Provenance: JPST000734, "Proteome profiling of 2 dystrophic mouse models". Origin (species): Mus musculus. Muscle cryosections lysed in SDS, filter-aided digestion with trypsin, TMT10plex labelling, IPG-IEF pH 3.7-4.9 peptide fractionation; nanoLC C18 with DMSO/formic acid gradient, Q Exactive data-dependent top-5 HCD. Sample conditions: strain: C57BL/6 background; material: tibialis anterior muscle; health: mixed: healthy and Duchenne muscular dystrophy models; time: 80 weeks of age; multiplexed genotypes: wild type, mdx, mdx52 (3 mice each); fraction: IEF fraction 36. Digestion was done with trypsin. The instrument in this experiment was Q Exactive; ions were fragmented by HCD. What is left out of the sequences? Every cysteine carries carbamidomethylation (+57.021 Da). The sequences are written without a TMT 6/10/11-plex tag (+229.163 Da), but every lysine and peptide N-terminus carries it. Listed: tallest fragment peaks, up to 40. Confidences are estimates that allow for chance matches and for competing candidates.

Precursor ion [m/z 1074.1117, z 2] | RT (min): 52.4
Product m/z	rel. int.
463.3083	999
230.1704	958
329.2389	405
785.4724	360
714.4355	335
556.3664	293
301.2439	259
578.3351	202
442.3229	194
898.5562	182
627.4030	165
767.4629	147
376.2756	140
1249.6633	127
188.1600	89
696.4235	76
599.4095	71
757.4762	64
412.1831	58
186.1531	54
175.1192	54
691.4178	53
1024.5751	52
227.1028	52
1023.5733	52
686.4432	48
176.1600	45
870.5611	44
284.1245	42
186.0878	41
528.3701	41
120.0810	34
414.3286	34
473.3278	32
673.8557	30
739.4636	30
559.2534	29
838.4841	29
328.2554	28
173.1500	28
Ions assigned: 376.2756 = y1 +K | 463.3083 = y2 +S | 578.3351 = y3 +D | 691.4178 = y4 +I | 838.4841 = y5 +F | 1023.5733 = y7 +GQ | 1249.6633 = y9 +PE | 329.2389 = b1 +V | 442.3229 = b2 +L | 556.3664 = b3 +N | 627.4030 = b4 +A | 714.4355 = b5 +S | 785.4724 = b6 +A | 898.5562 = b7 +I | 696.4235 = b5-H2O | 767.4629 = b6-H2O | 301.2439 = a1 | 414.3286 = a2 | 528.3701 = a3 | 599.4095 = a4 | 686.4432 = a5 | 757.4762 = a6 | 870.5611 = a7 | 186.0878 = int NA | 227.1028 = int PE | 284.1245 = int PEG | 412.1831 = int PEGQ | 559.2534 = int PEGQF | 120.0810 = imm. F | 230.1704 = intact tag | 1024.5751 = y7 M+1
Likeliest peptide: VLNASAIPEGQFIDSK (0.99)
Monoisotopic mass: 2146.2040 Da; Precursor error: +2.3 ppm; Matched intensity: 93%; Bonds covered: 13 of 15; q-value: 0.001